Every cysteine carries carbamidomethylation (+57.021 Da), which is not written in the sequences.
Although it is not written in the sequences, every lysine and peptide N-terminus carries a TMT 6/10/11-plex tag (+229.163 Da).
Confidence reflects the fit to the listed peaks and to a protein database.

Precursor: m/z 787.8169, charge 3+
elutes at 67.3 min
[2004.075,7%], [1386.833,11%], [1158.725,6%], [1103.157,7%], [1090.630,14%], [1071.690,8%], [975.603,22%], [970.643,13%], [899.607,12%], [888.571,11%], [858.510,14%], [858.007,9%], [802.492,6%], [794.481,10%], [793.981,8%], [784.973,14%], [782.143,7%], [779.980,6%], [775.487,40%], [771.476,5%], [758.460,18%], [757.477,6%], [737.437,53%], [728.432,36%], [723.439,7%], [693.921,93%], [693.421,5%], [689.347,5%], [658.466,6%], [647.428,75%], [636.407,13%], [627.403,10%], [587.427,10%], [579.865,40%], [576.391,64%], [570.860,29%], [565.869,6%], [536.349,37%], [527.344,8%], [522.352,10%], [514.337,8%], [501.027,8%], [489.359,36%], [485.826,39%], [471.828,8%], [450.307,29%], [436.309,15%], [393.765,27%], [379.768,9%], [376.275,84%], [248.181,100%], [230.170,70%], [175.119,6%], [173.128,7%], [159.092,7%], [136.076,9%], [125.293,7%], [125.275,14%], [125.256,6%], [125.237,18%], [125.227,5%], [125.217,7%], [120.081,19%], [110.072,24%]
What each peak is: {"693.921": "b9 2+", "376.275": "y1", "647.428": "y4", "230.170": "intact tag", "576.391": "y3", "737.437": "b10 2+", "579.865": "b7 2+", "775.487": "y5", "485.826": "b5 2+", "536.349": "b6 2+", "489.359": "y2", "728.432": "b10-H2O 2+", "570.860": "b7-H2O 2+", "450.307": "b4 2+", "393.765": "b3 2+", "975.603": "y7", "758.460": "y5-NH3", "1090.630": "y8", "858.510": "b12 2+ iso1", "784.973": "b11-H2O 2+", "636.407": "b8 2+", "970.643": "b5", "899.607": "b4", "888.571": "y6", "1386.833": "b9", "587.427": "b1", "794.481": "b11 2+ iso1", "627.403": "b8-H2O 2+", "858.007": "b12 2+", "1071.690": "b6", "527.344": "b6-H2O 2+", "793.981": "b11 2+", "782.143": "prec-NH3 3+", "658.466": "b2", "757.477": "y5-H2O", "1158.725": "b7"}
Ranked matches: {"KAQLATSLDSLQASIK": "99%"}
Modifications: only the fixed ones
Molecular formula: C96[13C]12H188N23[15N]3O31
Theoretical neutral mass: 2360.4247 Da
Precursor mass error: +1.7 ppm
Explained intensity: 74%
Backbone bonds with an ion: 15 of 15
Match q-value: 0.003
Observed mass: 2360.429 Da
Peptide ends: one end was not made by the enzyme
Order not shown by the fragments: none

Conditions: The sample under study is from Gadus morhua. Sample details: material: liver. Digestion enzyme: trypsin. Instrument used: Q Exactive. Fragmentation used: HCD.